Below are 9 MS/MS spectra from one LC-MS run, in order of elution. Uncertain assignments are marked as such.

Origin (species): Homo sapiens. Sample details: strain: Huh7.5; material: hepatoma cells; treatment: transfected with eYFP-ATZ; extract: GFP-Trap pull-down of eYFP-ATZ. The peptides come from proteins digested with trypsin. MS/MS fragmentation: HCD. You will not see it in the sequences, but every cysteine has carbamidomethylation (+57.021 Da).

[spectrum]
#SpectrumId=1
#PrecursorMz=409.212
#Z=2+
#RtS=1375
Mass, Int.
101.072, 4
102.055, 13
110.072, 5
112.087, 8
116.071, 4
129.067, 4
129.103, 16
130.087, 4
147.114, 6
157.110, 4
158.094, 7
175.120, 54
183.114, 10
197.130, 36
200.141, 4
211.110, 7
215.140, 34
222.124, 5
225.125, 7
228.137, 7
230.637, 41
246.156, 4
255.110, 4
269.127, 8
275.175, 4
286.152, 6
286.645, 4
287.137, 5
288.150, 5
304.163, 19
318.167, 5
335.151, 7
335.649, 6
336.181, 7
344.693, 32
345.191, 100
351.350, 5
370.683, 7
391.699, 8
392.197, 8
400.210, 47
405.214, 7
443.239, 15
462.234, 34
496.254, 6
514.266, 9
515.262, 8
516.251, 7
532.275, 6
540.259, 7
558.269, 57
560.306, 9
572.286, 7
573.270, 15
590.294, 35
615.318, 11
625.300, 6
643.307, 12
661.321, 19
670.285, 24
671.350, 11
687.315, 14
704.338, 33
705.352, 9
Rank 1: LNQGTER
Posterior probability: 0.99
Cleavages seen: 6 of 6 | Order taken from the database: none
Peak labels: 101.072 imm(Q), 102.055 imm(E), 112.087 imm(R-NH3), 157.110 y(1)-H2O, 158.094 y(1)-NH3, 175.120 y(1), 200.141 a(2), 211.110 b(2)-NH3, 228.137 b(2), 286.152 y(2)-H2O, 286.645 y(5)-H2O++, 287.137 y(2)-NH3, 304.163 y(2), 400.210 precursor-H2O++, 405.214 y(3), 462.234 y(4), 496.254 b(5)-H2O, 514.266 b(5), 572.286 y(5)-H2O, 573.270 y(5)-NH3, 590.294 y(5), 615.318 a(6), 625.300 b(6)-H2O, 643.307 b(6), 687.315 y(6)-NH3, 704.338 y(6)

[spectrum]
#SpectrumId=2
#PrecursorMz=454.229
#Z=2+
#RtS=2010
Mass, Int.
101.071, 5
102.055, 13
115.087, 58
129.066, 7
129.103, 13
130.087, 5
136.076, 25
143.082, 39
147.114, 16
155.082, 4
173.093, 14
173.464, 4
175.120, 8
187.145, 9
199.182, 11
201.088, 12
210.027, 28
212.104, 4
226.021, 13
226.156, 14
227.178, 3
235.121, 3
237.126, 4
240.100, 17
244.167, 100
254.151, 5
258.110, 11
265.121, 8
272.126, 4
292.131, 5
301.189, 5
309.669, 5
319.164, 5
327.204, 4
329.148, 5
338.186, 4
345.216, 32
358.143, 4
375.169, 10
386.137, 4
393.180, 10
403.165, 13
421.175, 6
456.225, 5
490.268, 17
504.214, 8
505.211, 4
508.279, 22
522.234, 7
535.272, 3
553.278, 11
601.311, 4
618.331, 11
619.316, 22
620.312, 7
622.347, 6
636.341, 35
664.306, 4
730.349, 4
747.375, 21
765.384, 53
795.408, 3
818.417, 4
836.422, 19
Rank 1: AAEQYTPK
Posterior probability: 0.99
Cleavages seen: 7 of 7 | Order taken from the database: none
Peak labels: 101.071 imm(Q), 102.055 imm(E), 115.087 a(2), 129.103 y(1)-H2O, 130.087 y(1)-NH3, 136.076 imm(Y), 143.082 b(2), 147.114 y(1), 173.093 int(AE-CO), 201.088 int(AE), 226.156 y(2)-H2O, 237.126 int(YT-CO), 240.100 int(EQ-H2O), 244.167 y(2), 258.110 int(EQ), 265.121 int(YT), 272.126 b(3), 292.131 int(QY), 309.669 y(5)-H2O++, 327.204 y(3)-H2O, 329.148 int(AEQ), 345.216 y(3), 375.169 int(QYT-H2O), 393.180 int(QYT), 403.165 int(EQY-H2O), 421.175 int(EQY), 490.268 y(4)-H2O, 508.279 y(4), 618.331 y(5)-H2O, 619.316 y(5)-NH3, 636.341 y(5), 664.306 b(6), 747.375 y(6)-H2O, 765.384 y(6), 818.417 y(7)-H2O, 836.422 y(7)

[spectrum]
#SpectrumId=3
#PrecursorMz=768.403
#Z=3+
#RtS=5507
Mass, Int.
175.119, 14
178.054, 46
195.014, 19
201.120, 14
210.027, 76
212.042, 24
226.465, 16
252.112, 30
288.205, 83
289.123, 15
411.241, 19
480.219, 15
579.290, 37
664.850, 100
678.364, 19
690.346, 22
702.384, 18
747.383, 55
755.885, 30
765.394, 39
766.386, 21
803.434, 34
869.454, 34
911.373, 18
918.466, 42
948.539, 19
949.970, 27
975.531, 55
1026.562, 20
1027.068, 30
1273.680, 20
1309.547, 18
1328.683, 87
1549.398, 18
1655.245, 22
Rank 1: HNLDVVSPIPANKDLSEADLR
Posterior probability: 0.99
Cleavages seen: 11 of 20 | Order taken from the database: H1-N2, L3-D4, P8-I9, P10-K13, S16-D19
Peak labels: 175.119 y(1), 252.112 b(2), 288.205 y(2), 480.219 b(4), 579.290 b(5), 664.850 y(12)++, 678.364 b(6), 690.346 y(6), 747.383 b(7)-H2O, 765.394 b(7), 803.434 y(7), 918.466 y(8), 975.531 b(9), 1026.562 y(19)++, 1027.068 y(19)++ isotope, 1328.683 y(12)

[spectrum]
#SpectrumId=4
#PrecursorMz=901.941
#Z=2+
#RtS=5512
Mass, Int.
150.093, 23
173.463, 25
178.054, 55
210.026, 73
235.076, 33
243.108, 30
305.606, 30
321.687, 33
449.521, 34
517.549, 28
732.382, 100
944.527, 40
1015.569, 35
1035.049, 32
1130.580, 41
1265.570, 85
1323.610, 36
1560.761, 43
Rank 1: NQSQSQDALVLEDVEK
Posterior probability: 0.90
Cleavages seen: 5 of 15 | Order taken from the database: N1-Q2, S3-Q6, L9-V10, L11-K16
Peak labels: 243.108 b(2), 732.382 y(6), 944.527 y(8), 1015.569 y(9), 1130.580 y(10), 1560.761 y(14)

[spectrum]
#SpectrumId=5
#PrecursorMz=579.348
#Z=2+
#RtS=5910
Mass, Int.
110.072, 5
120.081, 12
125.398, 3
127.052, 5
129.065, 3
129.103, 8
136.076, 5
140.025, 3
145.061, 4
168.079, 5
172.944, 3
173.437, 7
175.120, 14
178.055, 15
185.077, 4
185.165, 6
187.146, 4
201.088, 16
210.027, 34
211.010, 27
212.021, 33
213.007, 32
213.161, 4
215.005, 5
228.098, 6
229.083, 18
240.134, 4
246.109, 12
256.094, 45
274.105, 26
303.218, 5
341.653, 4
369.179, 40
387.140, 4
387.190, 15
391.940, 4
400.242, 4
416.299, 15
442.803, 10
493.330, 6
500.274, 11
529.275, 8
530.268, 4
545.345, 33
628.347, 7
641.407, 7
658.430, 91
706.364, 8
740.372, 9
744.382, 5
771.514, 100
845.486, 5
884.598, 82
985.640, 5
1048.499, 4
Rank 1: LDISAIKEIR
Posterior probability: 0.80
Peak labels: 175.120 y(1), 400.242 y(7)-NH3++, 500.274 b(5), 545.345 y(4), 641.407 y(5)-NH3, 658.430 y(5)

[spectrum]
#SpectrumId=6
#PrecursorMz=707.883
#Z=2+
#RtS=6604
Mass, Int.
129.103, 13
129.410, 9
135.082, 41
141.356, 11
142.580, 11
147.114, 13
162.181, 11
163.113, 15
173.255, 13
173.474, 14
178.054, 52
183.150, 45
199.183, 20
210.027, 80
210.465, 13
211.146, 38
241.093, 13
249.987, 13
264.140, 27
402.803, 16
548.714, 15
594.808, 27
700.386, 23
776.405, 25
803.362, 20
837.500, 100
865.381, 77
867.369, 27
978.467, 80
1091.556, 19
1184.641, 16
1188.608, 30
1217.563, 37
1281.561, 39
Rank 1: LPLLDHQGAHWK
Posterior probability: 0.90
Cleavages seen: 4 of 11 | Order taken from the database: L1-P2, D5-W11
Peak labels: 129.103 y(1)-H2O, 147.114 y(1), 183.150 a(2), 211.146 b(2), 978.467 y(8), 1091.556 y(9)

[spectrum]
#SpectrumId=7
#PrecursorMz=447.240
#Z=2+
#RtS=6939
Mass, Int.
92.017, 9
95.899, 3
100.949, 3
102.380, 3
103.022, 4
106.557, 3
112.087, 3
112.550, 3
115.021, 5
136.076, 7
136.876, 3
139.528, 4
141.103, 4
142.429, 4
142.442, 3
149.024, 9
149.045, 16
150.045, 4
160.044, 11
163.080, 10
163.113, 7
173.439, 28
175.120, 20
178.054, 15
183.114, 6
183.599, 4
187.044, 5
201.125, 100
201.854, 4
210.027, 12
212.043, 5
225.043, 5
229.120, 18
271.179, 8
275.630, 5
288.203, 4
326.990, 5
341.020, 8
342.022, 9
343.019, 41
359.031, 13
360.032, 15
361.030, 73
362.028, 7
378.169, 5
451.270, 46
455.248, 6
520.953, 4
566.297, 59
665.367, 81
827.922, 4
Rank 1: DLVDYLR
Posterior probability: 0.99
Cleavages seen: 5 of 6 | Order taken from the database: D1-L2
Peak labels: 112.087 imm(R-NH3), 136.076 imm(Y), 175.120 y(1), 201.125 a(2), 229.120 b(2), 271.179 y(2)-NH3, 288.203 y(2), 378.169 int(VDY), 451.270 y(3), 566.297 y(4), 665.367 y(5)

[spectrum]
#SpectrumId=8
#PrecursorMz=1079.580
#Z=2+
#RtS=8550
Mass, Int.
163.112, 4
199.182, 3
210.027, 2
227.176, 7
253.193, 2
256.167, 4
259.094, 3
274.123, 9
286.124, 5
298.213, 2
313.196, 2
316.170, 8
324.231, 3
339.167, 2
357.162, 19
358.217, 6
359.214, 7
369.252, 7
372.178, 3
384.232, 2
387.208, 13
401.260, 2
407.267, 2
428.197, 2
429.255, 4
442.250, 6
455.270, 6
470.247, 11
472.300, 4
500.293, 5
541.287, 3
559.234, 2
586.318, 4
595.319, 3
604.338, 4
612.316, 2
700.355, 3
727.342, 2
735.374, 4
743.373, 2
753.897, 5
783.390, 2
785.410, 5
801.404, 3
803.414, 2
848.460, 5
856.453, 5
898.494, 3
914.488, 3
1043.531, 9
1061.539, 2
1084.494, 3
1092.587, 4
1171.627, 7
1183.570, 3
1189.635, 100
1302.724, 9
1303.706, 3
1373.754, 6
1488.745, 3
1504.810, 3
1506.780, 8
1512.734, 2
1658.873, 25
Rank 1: ILMAAPGMAIPPFIMNTLEK
Posterior probability: 0.99
Cleavages seen: 12 of 19 | Order taken from the database: P6-G7, P12-F13, N16-K20
Peak labels: 199.182 a(2), 227.176 b(2), 274.123 int(MAA), 286.124 int(PGM), 316.170 int(LMA), 357.162 int(APGM), 358.217 b(3), 387.208 int(LMAA), 401.260 a(4), 429.255 b(4), 455.270 int(IPPF), 470.247 int(PGMAI), 472.300 a(5), 500.293 b(5), 586.318 y(5)-H2O, 595.319 y(10)++, 604.338 y(5), 700.355 int(PPFIMN), 735.374 y(6), 785.410 b(8), 848.460 y(7), 856.453 b(9), 1092.587 y(9), 1171.627 y(10)-H2O, 1189.635 y(10), 1302.724 y(11), 1373.754 y(12), 1504.810 y(13), 1658.873 y(15)

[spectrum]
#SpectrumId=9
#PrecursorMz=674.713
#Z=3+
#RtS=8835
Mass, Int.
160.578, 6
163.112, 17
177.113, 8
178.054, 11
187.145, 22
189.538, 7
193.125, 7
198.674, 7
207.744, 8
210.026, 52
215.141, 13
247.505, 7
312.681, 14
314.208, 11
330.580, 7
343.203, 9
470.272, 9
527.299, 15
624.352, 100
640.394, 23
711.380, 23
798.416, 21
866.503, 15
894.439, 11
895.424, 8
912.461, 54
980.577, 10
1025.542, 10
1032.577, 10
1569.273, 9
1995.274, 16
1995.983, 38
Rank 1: TLVEQLLSLLNSSPGPPTR
Posterior probability: 0.99
Cleavages seen: 9 of 18 | Order taken from the database: T1-L2, E4-L9, P16-R19
Peak labels: 187.145 a(2), 215.141 b(2), 312.681 y(6)++, 314.208 b(3), 470.272 y(4), 527.299 y(5), 624.352 y(6), 711.380 y(7), 798.416 y(8), 866.503 b(8)-H2O, 894.439 y(9)-H2O, 895.424 y(9)-NH3, 912.461 y(9), 980.577 b(9)-NH3, 1025.542 y(10)